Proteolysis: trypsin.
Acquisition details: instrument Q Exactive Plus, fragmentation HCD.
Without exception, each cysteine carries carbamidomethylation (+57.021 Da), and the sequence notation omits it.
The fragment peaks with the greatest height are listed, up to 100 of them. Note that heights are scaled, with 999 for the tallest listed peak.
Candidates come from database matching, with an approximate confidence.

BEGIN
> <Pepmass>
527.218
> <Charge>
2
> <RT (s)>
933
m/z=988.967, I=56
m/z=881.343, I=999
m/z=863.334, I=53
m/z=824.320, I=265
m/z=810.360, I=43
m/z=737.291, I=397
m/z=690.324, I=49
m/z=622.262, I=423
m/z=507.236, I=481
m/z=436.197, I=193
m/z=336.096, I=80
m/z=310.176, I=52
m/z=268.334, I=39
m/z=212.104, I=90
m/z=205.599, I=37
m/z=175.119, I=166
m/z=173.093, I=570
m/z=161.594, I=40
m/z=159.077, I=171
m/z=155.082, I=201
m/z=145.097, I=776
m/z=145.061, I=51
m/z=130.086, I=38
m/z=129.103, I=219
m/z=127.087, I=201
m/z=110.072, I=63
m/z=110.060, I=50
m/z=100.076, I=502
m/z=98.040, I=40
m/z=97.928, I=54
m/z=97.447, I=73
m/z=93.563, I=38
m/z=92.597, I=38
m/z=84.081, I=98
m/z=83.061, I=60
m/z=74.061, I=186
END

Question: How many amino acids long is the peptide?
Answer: Residue count: 10.

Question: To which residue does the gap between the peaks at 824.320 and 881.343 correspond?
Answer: Gap 57.023: glycine (G), residue mass 57.021.

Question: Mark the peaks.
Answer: 881.34 is y8 | 145.10 is a2 | 173.09 is b2 | 507.24 is y4 | 622.26 is y5 | 737.29 is y6 | 824.32 is y7 | 155.08 is b2-H2O | 436.20 is y3 | 74.06 is imm T | 159.08 is int TG | 175.12 is y1 | 212.10 is b3-H2O | 863.33 is y8-H2O | 145.06 is int GS

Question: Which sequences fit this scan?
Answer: ATGSDDATCR
Reliability: very high, 99%
Lower-ranked matches: none in contention